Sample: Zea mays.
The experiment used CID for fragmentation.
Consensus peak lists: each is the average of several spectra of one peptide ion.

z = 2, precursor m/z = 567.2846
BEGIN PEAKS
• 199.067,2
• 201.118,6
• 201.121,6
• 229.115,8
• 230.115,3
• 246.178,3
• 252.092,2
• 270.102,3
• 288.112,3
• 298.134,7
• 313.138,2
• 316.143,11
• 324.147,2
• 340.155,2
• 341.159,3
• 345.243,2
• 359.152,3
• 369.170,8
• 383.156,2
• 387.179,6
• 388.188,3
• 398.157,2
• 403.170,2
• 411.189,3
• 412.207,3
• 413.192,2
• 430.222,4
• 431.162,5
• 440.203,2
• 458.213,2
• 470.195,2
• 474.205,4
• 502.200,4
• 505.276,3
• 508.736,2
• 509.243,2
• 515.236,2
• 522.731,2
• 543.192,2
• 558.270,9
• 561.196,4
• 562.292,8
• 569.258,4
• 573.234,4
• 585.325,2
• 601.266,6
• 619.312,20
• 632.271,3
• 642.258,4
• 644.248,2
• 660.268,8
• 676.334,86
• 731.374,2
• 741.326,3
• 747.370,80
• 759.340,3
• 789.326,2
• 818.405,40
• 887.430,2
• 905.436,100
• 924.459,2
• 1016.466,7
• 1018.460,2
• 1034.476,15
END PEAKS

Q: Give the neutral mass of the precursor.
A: 1132.555 Da, where the mass equals 2 times (m/z − 1.00728).

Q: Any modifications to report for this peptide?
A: Yep: carbamidomethylation on C9.

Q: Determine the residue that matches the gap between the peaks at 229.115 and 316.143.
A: The match is serine (S): gap 87.028, residue mass 87.032.

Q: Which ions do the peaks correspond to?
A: 246.18: y2 +VK, 345.24: y3 +V, 505.28: y4 +C(cam), 562.29: y5 +G, 619.31: y6 +G, 676.33: y7 +G, 747.37: y8 +A, 818.41: y9 +A, 905.44: y10 +S, 1034.48: y11 +E, 229.12: b2 +VE, 316.14: b3 +S, 387.18: b4 +A, 458.21: b5 +A, 515.24: b6 +G, 887.43: y10-H2O, 1016.47: y11-H2O, 508.74: y11-H2O(2+), 298.13: b3-H2O, 369.17: b4-H2O, 440.20: b5-H2O, 201.12: a2, 430.22: a5, 558.27: precursor-H2O(2+), 270.10: ESA-H2O internal, 288.11: ESA internal, 359.15: ESAA internal, 230.12: b2 M+1, 388.19: b4 M+1, 509.24: y11-H2O(2+) M+1

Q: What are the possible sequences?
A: VESAAGGGC(cam)VVK (99%)

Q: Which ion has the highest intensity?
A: The m/z 905.436 peak is y10, meaning the last 10 residues (SAAGGGCVVK), charge 1+.

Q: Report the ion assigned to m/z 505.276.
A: The peak at m/z 505.276 is y4: the last 4 residues (CVVK), charge 1+.

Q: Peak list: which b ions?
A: b2, b3, b4, b5 and b6.

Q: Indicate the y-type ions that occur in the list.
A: y2, y3, y4, y5, y6, y7, y8, y9, y10 and y11.